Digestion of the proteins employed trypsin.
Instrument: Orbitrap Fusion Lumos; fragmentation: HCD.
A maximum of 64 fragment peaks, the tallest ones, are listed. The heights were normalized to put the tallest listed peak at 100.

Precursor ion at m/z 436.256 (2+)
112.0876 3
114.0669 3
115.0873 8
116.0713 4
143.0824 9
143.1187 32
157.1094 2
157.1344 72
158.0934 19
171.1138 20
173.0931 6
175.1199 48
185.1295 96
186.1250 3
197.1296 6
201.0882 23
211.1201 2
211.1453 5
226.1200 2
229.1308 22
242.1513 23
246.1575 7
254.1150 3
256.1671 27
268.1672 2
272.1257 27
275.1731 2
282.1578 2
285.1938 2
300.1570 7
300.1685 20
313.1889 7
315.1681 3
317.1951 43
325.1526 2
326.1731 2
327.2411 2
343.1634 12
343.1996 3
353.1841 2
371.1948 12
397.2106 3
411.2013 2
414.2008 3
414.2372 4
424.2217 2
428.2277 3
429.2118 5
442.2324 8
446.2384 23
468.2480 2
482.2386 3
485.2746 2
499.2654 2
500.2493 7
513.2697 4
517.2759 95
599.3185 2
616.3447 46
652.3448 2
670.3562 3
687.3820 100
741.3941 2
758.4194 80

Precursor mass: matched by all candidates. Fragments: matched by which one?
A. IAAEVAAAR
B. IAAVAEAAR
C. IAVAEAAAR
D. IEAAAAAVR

Select B (IAAVAEAAR).

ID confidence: 0.99
Fragment ions: 112.0876 (imm. R-NH3), 115.0873 (internal-AA-CO), 143.0824 (internal-AA), 143.1187 (internal-AV-CO), 157.1094 (y1-H2O), 157.1344 (a2), 158.0934 (y1-NH3), 171.1138 (internal-AV), 173.0931 (internal-AE-CO), 175.1199 (y1), 185.1295 (b2), 201.0882 (internal-AE), 229.1308 (y2-NH3), 242.1513 (internal-AAV), 246.1575 (y2), 254.1150 (internal-AEA-H2O), 256.1671 (b3), 272.1257 (internal-AEA), 300.1570 (internal-VAE), 300.1685 (y3-NH3), 313.1889 (internal-AAVA), 317.1951 (y3), 343.1634 (internal-AEAA), 371.1948 (internal-AVAE), 428.2277 (y4-H2O), 429.2118 (y4-NH3), 446.2384 (y4), 499.2654 (y5-H2O), 500.2493 (y5-NH3), 517.2759 (y5), 599.3185 (y6-NH3), 616.3447 (y6), 670.3562 (y7-NH3), 687.3820 (y7), 741.3941 (y8-NH3), 758.4194 (y8)